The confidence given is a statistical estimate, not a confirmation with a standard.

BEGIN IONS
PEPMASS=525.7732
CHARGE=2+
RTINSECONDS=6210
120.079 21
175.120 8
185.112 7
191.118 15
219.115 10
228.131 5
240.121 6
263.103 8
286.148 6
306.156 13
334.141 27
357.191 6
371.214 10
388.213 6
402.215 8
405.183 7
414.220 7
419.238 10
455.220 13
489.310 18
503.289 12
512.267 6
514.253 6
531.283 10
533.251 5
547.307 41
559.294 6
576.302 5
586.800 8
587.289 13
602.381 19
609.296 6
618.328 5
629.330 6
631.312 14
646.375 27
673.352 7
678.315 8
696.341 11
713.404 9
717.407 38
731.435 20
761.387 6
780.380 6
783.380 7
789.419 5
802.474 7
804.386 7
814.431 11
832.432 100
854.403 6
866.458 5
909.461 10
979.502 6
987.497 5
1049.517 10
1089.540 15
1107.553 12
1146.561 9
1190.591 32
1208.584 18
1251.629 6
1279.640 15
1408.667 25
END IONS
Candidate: AFDAVQIMR
Match probability: 99%
Calculated monoisotopic mass: 1049.5328 Da
Bond coverage: 8 of 8
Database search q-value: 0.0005
Order not shown by the fragments: none
Assigned peaks: 832.432: y7, 547.307: y4, 717.407: y6, 646.375: y5, 334.141: b3, 120.079: imm(F), 191.118: a2, 306.156: y2, 814.431: y7-18, 219.115: b2, 419.238: y3, 175.120: y1, 402.215: y3-17, 263.103: int(FD), 405.183: b4, 979.502: y8

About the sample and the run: Digestion was done with trypsin. Measurements were performed with TripleTOF 5600 as the instrument.